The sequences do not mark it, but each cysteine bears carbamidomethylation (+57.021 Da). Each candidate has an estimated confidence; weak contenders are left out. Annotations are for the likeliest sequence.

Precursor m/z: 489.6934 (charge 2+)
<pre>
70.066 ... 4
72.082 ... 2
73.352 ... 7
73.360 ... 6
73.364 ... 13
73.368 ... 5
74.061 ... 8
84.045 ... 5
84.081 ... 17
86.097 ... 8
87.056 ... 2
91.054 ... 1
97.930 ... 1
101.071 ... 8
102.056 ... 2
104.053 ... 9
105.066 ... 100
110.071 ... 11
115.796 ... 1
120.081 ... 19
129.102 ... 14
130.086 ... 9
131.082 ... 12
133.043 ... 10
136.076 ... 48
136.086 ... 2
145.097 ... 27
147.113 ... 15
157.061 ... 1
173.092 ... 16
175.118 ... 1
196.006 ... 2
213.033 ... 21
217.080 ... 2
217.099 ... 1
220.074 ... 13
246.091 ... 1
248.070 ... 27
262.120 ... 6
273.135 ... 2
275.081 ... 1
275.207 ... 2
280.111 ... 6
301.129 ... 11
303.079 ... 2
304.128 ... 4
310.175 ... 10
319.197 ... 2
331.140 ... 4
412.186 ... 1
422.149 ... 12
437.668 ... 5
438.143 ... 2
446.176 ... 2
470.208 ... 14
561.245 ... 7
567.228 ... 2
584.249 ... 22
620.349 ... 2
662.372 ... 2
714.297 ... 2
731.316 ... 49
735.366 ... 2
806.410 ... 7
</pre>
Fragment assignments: 147.113 is y1 +K; 310.175 is y2 +Y; 470.208 is y3 +C; 584.249 is y4 +N; 731.316 is y5 +F; 446.176 is y6++ +C; 248.070 is b2 +SC; 129.102 is y1-H2O; 130.086 is y1-NH3; 714.297 is y5-NH3; 437.668 is y6-NH3++; 220.074 is a2; 422.149 is internal CFN; 438.143 is internal NCY; 84.081 is imm K-NH3; 87.056 is imm N; 120.081 is imm F; 133.043 is imm C(cam); 136.076 is imm Y
Suggested sequence: SCFNCYK, probability 99%
PTMs: only the fixed ones | Elemental formula: C41H59N11O13S2 | Calculated mass: 977.3735 Da | Mass error: -1.3 ppm | Matched intensity: 46% | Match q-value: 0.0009 | Protein match: LIM zinc-binding domain-containing protein (NEMVEDRAFT_v1g214299, A7SLW0) | Protein's organism: Nematostella vectensis | Order not shown by the fragments: none

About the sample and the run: The biological material was derived from Nematostella vectensis. The study compares proteomes, especially toxin abundances, across life stages of the sea anemone Nematostella vectensis. Unfertilized eggs (4 replicates) were re-run separately from other stages to avoid carry-over of abundant adult toxins, and one adult female sample was re-run for comparability with the earlier dataset. The sample was digested using trypsin. Spectra from Q Exactive. The software merged each recognised isotope cluster into one peak at charge 1.